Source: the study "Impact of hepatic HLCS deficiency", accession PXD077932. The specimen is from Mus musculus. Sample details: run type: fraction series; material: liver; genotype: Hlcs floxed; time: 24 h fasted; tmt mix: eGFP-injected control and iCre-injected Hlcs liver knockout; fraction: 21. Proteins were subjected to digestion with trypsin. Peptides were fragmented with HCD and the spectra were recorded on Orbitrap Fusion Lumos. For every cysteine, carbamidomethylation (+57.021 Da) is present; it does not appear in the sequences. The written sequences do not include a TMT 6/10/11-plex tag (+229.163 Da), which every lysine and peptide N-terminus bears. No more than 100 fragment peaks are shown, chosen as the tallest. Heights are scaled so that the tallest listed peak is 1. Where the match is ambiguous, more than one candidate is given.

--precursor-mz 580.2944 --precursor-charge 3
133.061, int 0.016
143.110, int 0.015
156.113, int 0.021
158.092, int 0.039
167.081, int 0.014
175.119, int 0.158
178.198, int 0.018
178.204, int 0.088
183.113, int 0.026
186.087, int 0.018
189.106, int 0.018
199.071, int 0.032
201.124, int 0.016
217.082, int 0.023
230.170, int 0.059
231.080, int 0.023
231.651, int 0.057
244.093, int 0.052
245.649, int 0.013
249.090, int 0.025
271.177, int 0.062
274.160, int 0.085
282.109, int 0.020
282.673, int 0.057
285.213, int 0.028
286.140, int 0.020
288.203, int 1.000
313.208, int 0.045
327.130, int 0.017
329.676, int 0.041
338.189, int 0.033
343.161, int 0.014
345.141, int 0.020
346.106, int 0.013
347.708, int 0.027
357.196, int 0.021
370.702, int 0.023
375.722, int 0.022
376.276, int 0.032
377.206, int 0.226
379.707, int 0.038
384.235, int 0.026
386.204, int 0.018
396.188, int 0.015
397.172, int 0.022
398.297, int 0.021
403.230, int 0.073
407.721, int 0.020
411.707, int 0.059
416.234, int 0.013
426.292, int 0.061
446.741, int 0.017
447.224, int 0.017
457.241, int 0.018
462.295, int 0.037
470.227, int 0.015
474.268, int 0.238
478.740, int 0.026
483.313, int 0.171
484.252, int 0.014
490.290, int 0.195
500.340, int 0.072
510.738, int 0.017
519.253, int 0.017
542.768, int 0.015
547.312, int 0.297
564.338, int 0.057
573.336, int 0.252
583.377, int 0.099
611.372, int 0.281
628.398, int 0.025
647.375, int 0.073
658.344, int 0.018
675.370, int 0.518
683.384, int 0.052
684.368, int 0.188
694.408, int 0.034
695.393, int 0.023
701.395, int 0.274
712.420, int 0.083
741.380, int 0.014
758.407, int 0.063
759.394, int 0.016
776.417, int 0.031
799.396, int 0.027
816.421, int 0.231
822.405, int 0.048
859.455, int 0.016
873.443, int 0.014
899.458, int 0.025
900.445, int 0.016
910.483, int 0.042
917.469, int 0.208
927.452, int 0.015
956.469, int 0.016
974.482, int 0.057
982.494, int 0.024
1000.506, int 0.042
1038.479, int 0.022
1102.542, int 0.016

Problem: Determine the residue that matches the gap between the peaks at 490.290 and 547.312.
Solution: That is a gap of 57.022, so it matches glycine (G) (residue mass 57.021).

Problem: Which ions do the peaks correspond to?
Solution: y1+ 175.119; y2+ 288.203; y3+ 403.230; y4+ 474.268; y5+ 573.336; y6+ 701.395; y7+ 816.421; y8+ 917.469; b1+ 377.206; b2+ 490.290; b3+ 547.312; b4+ 675.370; b5+ 822.405; b7+ 1038.479; y1-NH3+ 158.092; y2-NH3+ 271.177; y3-NH3+ 386.204; y4-NH3+ 457.241; y6-H2O+ 683.384; y6-NH3+ 684.368; y7-NH3+ 799.396; y8-H2O+ 899.458; y8-NH3+ 900.445; y9-CH4SO+ 1000.506; b2-CH4SO+ 426.292; b3-CH4SO+ 483.313; b4-CH4SO+ 611.372; b4-NH3+ 658.344; b5-CH4SO+ 758.407; b6-CH4SO+ 859.455; b7-CH4SO+ 974.482; b8-CH4SO+ 1102.542; a2+ 462.295; a4+ 647.375; int. GQ 186.087; int. TD-H2O 199.071; int. TD 217.082; int. M(ox)T-H2O 231.080; int. DQ 244.093; int. M(ox)T 249.090; int. VAD 286.140; int. TDQ-H2O 327.130; int. DQV 343.161; int. TDQ 345.141; whole tag 230.170

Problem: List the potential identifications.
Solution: M(ox)LGQM(ox)TDQVADLR - 99%

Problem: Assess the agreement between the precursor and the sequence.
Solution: Using the theoretical m/z of 580.2937, one obtains an error of +1.2 ppm.

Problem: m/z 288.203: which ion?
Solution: You are looking at y2+ at m/z 288.203, which corresponds to the last 2 residues (LR), charge 1+.